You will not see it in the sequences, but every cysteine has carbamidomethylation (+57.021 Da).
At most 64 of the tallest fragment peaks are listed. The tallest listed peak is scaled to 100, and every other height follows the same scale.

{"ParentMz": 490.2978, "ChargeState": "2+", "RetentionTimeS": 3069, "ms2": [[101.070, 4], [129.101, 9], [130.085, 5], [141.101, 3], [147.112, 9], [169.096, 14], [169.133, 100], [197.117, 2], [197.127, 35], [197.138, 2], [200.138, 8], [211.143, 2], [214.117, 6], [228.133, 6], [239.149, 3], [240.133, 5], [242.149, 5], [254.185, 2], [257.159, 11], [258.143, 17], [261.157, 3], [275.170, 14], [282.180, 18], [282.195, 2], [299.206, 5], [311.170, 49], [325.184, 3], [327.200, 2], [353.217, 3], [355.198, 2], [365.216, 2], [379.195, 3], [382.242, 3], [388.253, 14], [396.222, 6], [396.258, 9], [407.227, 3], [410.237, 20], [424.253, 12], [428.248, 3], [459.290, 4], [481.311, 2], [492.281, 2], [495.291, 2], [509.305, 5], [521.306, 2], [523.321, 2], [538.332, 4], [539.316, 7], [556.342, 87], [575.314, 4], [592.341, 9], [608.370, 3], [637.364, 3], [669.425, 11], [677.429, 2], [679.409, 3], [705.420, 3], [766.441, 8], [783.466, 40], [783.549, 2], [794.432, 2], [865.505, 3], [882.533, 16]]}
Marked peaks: {"147.112": "y1", "275.170": "y2", "388.253": "y3", "459.290": "y4", "556.342": "y5", "669.425": "y6", "783.466": "y7", "882.533": "y8", "197.127": "b2", "311.170": "b3", "424.253": "b4", "521.306": "b5", "592.341": "b6", "705.420": "b7", "129.101": "y1-H2O", "130.085": "y1-NH3", "257.159": "y2-H2O", "258.143": "y2-NH3", "539.316": "y5-NH3", "766.441": "y7-NH3", "865.505": "y8-NH3", "407.227": "b4-NH3", "575.314": "b6-NH3", "169.133": "a2", "396.258": "a4", "677.429": "a7", "141.101": "internal-PA-CO", "169.096": "internal-PA", "200.138": "internal-NL-CO", "211.143": "internal-LP", "214.117": "internal-VN", "228.133": "internal-NL", "242.149": "internal-LQ", "282.180": "internal-LPA", "325.184": "internal-NLP", "327.200": "internal-VNL", "396.222": "internal-NLPA", "410.237": "internal-PALQ", "101.070": "imm(Q)"}
What it could be:
1. PVNLPALQK	confident
Molecular formula: C45H78N12O12
Precursor error: -5.3 ppm
Explained intensity: 89%
Protein: Large ribosomal subunit protein bL19 (rplS, A5FHV5)
Residues: 76-84
Peptide ends: one end was not made by the enzyme
Stretches of unproven order: none

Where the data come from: Organism: Flavobacterium johnsoniae UW101. Recorded for this sample: strain: UW101; material: soluble fraction; extract: SDS-PAGE gel bands, trypsin digest. Enzyme used for proteolysis: trypsin. Acquisition was done on Orbitrap Fusion Lumos.